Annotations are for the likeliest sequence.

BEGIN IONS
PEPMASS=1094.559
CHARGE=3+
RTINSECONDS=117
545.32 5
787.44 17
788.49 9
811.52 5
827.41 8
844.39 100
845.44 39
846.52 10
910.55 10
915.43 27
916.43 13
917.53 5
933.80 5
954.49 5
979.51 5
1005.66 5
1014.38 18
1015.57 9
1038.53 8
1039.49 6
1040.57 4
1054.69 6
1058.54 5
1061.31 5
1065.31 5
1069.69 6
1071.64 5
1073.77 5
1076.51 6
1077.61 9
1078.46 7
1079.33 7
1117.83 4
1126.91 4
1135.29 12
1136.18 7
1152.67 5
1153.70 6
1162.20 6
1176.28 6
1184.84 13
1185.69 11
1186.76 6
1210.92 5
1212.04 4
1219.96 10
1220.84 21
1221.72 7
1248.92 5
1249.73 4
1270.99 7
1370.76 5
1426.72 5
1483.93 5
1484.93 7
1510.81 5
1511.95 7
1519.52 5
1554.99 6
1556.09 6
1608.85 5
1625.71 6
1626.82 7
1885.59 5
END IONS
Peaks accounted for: y5 (545.32), y7 +NQ (787.44), y8 +G (844.39), y9 +A (915.43), b7 (811.52), b8 +V (910.55), b9 +Q (1038.53), b10 +N (1152.67), b15 (1625.71), b24++ (1219.96), b28++ (1426.72), y8-NH3 (827.41), b15-NH3 (1608.85), y10 or b20++ (1014.38), y7 isotope (788.49), y8 isotope (845.44), y9 isotope (916.43), b9 isotope (1039.49), b15 isotope (1626.82)
Proposed peptide: LLDIVQEVQNGSESISTAAAQIVAGNQDLAAR (prob. 90%)
Molecular formula: C138H233N41O51
Intensity explained: 51%
Bond coverage: 10 of 31
Precursor neutral mass: 3280.655 Da

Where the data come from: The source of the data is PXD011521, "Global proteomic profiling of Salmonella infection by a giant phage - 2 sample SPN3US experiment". The proteins underwent trypsin digestion. The experiment used LTQ Orbitrap Velos as its mass spectrometer. MS2 resolution: low (0.5 m/z tolerance).